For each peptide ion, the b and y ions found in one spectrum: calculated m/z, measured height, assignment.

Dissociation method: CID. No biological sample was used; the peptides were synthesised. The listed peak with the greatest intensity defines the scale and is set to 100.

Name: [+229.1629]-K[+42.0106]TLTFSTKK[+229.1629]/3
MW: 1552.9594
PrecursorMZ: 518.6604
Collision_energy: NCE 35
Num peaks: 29
188.642 3 y1++
200.642 2 b1++
251.165 3 b2++
252.689 6 y2++
303.213 9 y3++
307.707 4 b3++
346.729 19 y4++
358.231 20 b4++
376.276 96 y1
400.276 13 b1
420.263 19 y5++
431.765 10 b5++
470.787 11 y6++
475.281 22 b6++
501.323 42 b2
504.371 100 y2
525.805 3 b7++
527.329 2 y7++
577.853 6 y8++
589.853 11 b8++
605.418 29 y3
614.407 22 b3
692.450 41 y4
715.455 30 b4
839.519 7 y5
862.524 15 b5
940.567 1 y6
949.556 9 b6
1050.603 5 b7

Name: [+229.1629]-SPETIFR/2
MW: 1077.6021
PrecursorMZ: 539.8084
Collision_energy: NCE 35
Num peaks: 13
175.119 24 y1
317.202 50 b1
322.187 7 y2
381.711 3 y6++
414.255 2 b2
435.271 6 y3
536.319 6 y4
543.298 7 b3
644.345 49 b4
665.362 1 y5
757.429 100 b5
762.414 99 y6
904.498 50 b6

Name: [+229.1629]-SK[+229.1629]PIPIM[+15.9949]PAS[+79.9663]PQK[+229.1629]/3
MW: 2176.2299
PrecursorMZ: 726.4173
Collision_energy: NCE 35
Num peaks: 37
301.197 8 y3++
317.202 2 b1
337.734 3 b2++
376.276 26 y1
384.696 1 y4++
386.260 3 b3++
420.215 9 y5++
442.802 30 b4++
468.741 30 y6++
491.328 4 b5++
504.334 5 y2
542.259 5 y7++
547.871 28 b6++
598.801 16 y8++
601.387 69 y3
621.388 90 b7++
647.327 13 y9++
669.915 23 b8++
674.460 17 b2
703.869 28 y10++
705.433 100 b9++
752.396 5 y11++
768.385 4 y4
771.513 3 b3
788.932 2 b10++
837.459 2 b11++
839.423 14 y5
884.597 31 b4
901.488 9 b12++
931.025 2 y12++
936.475 16 y6
981.650 2 b5
1083.511 3 y7
1094.734 15 b6
1196.595 2 y8
1241.769 18 b7
1293.648 13 y9

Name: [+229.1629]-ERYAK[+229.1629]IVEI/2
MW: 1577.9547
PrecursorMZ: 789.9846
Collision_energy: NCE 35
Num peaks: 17
359.213 2 b1
473.297 4 y4
515.314 4 b2
553.840 19 b5++
610.382 48 b6++
610.882 9 y8++
659.916 44 b7++
678.377 1 b3
724.437 100 b8++
749.414 3 b4
830.555 2 y5
901.592 2 y6
1064.655 6 y7
1106.672 1 b5
1219.756 2 b6
1220.756 2 y8
1318.825 1 b7

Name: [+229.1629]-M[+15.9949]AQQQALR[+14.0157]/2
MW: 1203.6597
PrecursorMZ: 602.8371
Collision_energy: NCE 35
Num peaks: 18
189.135 44 y1
251.161 3 y4++
302.219 18 y2
315.190 2 y5++
373.256 8 y3
377.206 29 b1
379.219 8 y6++
414.738 14 y7++
448.243 17 b2
501.314 24 y4
576.301 34 b3
629.373 8 y5
704.360 12 b4
757.432 20 y6
828.469 49 y7
832.418 13 b5
903.456 30 b6
1016.540 100 b7

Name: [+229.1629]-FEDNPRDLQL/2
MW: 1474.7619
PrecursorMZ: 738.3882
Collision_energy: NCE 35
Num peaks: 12
377.239 5 b1
494.756 5 b6++
506.281 11 b2
552.270 61 b7++
608.812 29 b8++
621.308 100 b3
644.373 2 y5
672.841 30 b9++
855.468 77 y7
970.495 9 y8
1099.538 6 y9
1103.532 2 b7

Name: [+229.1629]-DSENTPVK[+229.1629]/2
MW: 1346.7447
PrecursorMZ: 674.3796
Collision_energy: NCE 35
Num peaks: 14
345.197 26 b1
376.276 50 y1
394.247 1 y5++
432.229 12 b2
475.344 7 y2
502.285 4 y7++
561.272 33 b3
572.397 100 y3
776.362 56 b5
787.488 21 y5
873.415 4 b6
916.530 7 y6
972.484 28 b7
1003.562 34 y7

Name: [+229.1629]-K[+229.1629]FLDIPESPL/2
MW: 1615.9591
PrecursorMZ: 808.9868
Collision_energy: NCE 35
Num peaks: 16
229.155 5 y2
316.187 19 y3
445.229 2 y4
538.349 74 b5++
542.282 57 y5
586.876 5 b6++
587.428 22 b1
651.397 100 b7++
655.366 34 y6
734.497 15 b2
770.393 3 y7
847.581 8 b3
962.608 59 b4
1075.692 80 b5
1301.787 4 b7
1388.819 6 b8

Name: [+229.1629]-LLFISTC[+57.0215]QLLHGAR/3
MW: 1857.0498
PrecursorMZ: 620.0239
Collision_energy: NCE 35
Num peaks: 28
220.622 4 y4++
246.156 2 y2
277.164 2 y5++
303.178 7 y3
343.254 3 b1
397.735 1 y7++
440.236 17 y4
456.338 6 b2
477.751 3 y8++
528.274 8 y9++
553.320 16 y5
571.790 8 y10++
603.407 100 b3
666.405 10 y6
701.867 1 y12++
716.491 14 b4
758.409 1 y13++
778.447 10 b11++
794.463 9 y7
803.523 10 b5
806.958 4 b12++
842.476 6 b13++
904.570 2 b6
954.494 6 y8
1055.542 2 y9
1064.601 1 b7
1142.573 2 y10
1418.828 2 b10

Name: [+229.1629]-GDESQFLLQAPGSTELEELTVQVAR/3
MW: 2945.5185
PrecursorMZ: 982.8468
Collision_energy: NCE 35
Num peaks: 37
345.224 10 y3
402.219 2 b2
458.267 19 y8++
473.283 100 y4
572.352 21 y5
618.293 2 b4
673.399 45 y6
694.375 7 y12++
737.891 45 y13++
746.352 14 b5
766.402 5 y14++
786.483 24 y7
814.928 24 y15++
850.447 29 y16++
893.420 57 b6
914.476 31 y17++
915.526 62 y8
971.018 69 y18++
1006.504 36 b7
1027.560 14 y19++
1044.568 19 y9
1101.094 10 y20++
1119.588 19 b8
1157.652 29 y10
1208.640 7 y22++
1247.647 36 b9
1273.161 5 y23++
1286.695 14 y11
1318.684 67 b10
1330.674 17 y24++
1387.743 7 y12
1415.737 5 b11
1472.758 21 b12
1474.775 17 y13
1531.796 2 y14
1628.849 29 y15
1699.886 2 y16

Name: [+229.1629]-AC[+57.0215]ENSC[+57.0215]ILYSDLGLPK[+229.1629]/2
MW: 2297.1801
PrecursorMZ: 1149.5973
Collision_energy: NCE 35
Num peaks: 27
376.276 6 y1
461.238 4 b2
473.328 100 y2
586.413 6 y3
590.281 7 b3
643.434 15 y4
704.323 9 b4
756.518 46 y5
791.356 6 b5
871.545 9 y6
951.386 22 b6
958.577 23 y7
1064.470 30 b7
1121.640 22 y8
1177.554 38 b8
1234.724 16 y9
1340.618 27 b9
1347.808 6 y10
1427.650 7 b10
1507.839 4 y11
1542.677 55 b11
1594.871 4 y12
1655.761 14 b12
1708.914 5 y13
1712.782 19 b13
1825.866 45 b14
1997.987 2 y15

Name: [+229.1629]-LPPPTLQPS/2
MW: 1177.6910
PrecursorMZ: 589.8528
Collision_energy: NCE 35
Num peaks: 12
203.103 38 y2
331.161 4 y3
343.254 7 b1
440.307 1 b2
444.245 2 y4
537.360 18 b3
545.293 24 y5
634.413 2 b4
735.460 6 b5
836.451 5 y8
848.544 11 b6
976.603 100 b7

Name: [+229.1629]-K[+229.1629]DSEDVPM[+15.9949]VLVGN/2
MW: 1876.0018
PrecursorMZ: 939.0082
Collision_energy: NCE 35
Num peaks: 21
402.235 2 y4
501.303 1 y5
566.816 11 b6++
587.428 3 b1
615.343 5 b7++
648.339 1 y6
688.860 25 b8++
702.455 21 b2
738.394 93 b9++
745.391 21 y7
789.487 1 b3
794.936 99 b10++
844.460 100 y8
872.981 37 b12++
918.530 5 b4
1033.557 58 b5
1132.625 98 b6
1175.561 2 y11
1376.713 3 b8
1475.782 5 b9
1588.866 2 b10

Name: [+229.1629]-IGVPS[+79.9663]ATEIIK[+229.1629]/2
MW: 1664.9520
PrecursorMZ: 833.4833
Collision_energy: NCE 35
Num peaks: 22
343.254 14 b1
376.276 35 y1
400.276 33 b2
416.771 1 y5++
489.360 14 y2
499.344 100 b3
535.788 2 y7++
584.315 5 y8++
596.397 3 b4
602.444 13 y3
662.360 4 y10++
731.486 22 y4
763.395 6 b5
903.571 23 y6
935.480 2 b7
1064.523 3 b8
1070.570 48 y7
1167.622 41 y8
1177.607 7 b9
1266.691 3 y9
1290.691 14 b10
1323.712 7 y10